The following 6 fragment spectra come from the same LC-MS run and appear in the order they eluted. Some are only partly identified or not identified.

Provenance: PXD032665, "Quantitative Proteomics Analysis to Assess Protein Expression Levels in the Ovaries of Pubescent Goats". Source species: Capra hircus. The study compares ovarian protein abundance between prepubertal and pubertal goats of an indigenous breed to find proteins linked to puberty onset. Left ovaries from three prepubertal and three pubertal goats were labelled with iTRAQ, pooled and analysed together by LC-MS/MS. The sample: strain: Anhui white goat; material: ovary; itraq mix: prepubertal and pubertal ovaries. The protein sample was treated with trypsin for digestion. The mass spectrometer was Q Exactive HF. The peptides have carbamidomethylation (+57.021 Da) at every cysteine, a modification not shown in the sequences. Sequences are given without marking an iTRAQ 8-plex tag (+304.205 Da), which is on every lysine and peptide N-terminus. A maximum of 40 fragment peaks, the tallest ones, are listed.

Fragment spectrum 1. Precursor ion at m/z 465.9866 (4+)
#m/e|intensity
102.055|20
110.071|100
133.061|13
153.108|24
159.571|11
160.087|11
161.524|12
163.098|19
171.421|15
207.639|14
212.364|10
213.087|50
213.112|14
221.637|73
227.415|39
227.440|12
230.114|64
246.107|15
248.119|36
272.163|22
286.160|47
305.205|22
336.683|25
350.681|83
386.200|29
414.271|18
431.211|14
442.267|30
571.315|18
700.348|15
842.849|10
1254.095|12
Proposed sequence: HEEAPGHRPTTNPN
Confidence: medium
Lower-ranked matches: none in contention
Peak annotations: 133.061 is y1; 230.114 is y2; 442.267 is b1; 221.637 is b1^2+; 571.315 is b2; 286.160 is b2^2+; 700.348 is b3; 350.681 is b3^2+; 386.200 is b4^2+; 213.087 is y2-NH3; 414.271 is a1; 102.055 is E immonium; 110.071 is H immonium

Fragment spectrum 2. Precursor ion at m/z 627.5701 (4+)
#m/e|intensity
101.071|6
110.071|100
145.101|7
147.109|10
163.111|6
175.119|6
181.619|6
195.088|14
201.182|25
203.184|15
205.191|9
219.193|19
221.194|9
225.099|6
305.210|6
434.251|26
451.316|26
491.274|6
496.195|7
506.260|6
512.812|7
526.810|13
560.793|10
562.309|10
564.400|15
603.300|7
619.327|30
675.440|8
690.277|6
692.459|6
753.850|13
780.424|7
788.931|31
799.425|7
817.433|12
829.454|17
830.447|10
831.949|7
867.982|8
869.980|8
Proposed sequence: EQGPTHGHGWDHGN(deam)QIK
Confidence: medium
Lower-ranked matches: EQGPTHGHGWDHGNQIK isolated at M+1, very low
Peak annotations under the best match: 451.316 is y1; 564.400 is y2; 692.459 is y3; 434.251 is b1; 562.309 is b2; 619.327 is b3; 817.433 is b5; 506.260 is b7^2+; 603.300 is b9^2+; 753.850 is b11^2+; 675.440 is y3-NH3; 799.425 is b5-H2O; 195.088 is int HG; 496.195 is int HGWD; 101.071 is Q immonium; 110.071 is H immonium; 305.210 is whole tag

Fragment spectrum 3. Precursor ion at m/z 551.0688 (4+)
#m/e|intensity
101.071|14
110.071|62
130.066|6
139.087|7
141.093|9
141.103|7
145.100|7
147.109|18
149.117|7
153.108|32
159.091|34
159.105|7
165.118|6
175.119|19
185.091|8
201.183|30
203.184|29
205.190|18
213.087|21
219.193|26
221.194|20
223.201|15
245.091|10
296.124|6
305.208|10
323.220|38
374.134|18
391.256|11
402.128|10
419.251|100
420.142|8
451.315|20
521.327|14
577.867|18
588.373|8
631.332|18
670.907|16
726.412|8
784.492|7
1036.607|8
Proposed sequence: NPDTQWITRPVHK isolated at M+1
Confidence: high
Lower-ranked matches: none in contention
Modified residues: only the fixed ones
Matched intensity: 49%
Protein: Ribosomal protein L15 (RPL15, A0A452ELX4)
Protein positions: 145-157
Stretches of unproven order: P2-D3, T4-Q5, T8-R9, P10-V11
Peak annotations: 451.315 is y1; 588.373 is y2; 784.492 is y4; 521.327 is y6^2+; 577.867 is y7^2+; 670.907 is y8^2+; 419.251 is b1; 631.332 is b3; 726.412 is y9-NH3^2+; 391.256 is a1; 185.091 is int PD-CO; 213.087 is int PD; 101.071 is Q immonium; 110.071 is H immonium; 159.091 is W immonium

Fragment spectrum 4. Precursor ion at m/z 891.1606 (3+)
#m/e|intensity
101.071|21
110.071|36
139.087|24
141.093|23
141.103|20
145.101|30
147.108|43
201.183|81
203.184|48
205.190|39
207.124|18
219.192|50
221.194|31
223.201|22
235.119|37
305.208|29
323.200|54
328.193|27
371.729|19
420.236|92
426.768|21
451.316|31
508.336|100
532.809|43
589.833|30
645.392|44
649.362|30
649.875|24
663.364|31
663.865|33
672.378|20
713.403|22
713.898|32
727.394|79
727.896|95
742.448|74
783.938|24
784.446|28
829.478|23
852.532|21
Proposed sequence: DKPDNFQLFQSPHGK isolated at M+1
Confidence: fairly high
Lower-ranked matches: none in contention
Modified residues: only the fixed ones
Matched intensity: 64%
Stretches of unproven order: P3-D4, F9-Q10
Peak annotations: 451.316 is y1; 508.336 is y2; 645.392 is y3; 323.200 is y3^2+; 742.448 is y4; 371.729 is y4^2+; 829.478 is y5; 420.236 is b1; 852.532 is b2; 426.768 is b2^2+; 532.809 is b4^2+; 589.833 is b5^2+; 663.364 is b6^2+; 727.394 is b7^2+; 783.938 is b8^2+; 207.124 is int PH-CO; 235.119 is int PH; 101.071 is Q immonium; 110.071 is H immonium; 305.208 is whole tag; 663.865 is b6^2+ iso1; 727.896 is b7^2+ iso1; 784.446 is b8^2+ iso1

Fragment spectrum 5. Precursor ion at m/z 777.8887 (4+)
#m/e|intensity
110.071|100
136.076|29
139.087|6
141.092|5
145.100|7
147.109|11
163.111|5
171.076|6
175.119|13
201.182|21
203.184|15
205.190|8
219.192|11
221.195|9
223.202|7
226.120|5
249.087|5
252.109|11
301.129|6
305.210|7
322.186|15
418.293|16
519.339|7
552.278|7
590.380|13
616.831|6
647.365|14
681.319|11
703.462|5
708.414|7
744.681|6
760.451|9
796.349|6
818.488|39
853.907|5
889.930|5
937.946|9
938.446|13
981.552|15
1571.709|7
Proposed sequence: LTALDYHNPAGFNCKDETEFR isolated at M+2
Confidence: medium
Lower-ranked matches: LTALDYHNPAGFN(deam)CKDETEFR isolated at M+1, very low; LTALDYHN(deam)PAGFNCKDETEFR isolated at M+1, very low
Peak annotations under the best match: 175.119 is y1; 322.186 is y2; 226.120 is y3^2+; 552.278 is y4; 681.319 is y5; 796.349 is y6; 853.907 is y11^2+; 937.946 is y13^2+; 418.293 is b1; 519.339 is b2; 590.380 is b3; 703.462 is b4; 818.488 is b5; 981.552 is b6; 616.831 is b8^2+; 252.109 is int HN; 301.129 is int YH; 110.071 is H immonium; 136.076 is Y immonium; 305.210 is whole tag; 938.446 is y13^2+ iso1

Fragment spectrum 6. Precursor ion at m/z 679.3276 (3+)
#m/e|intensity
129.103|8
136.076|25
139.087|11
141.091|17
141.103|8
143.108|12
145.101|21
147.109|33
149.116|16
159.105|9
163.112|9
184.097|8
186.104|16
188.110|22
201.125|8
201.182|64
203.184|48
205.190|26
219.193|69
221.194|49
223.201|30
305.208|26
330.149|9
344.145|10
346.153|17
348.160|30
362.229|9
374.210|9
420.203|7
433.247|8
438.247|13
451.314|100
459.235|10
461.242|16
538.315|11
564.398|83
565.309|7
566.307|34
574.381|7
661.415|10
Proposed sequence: unidentified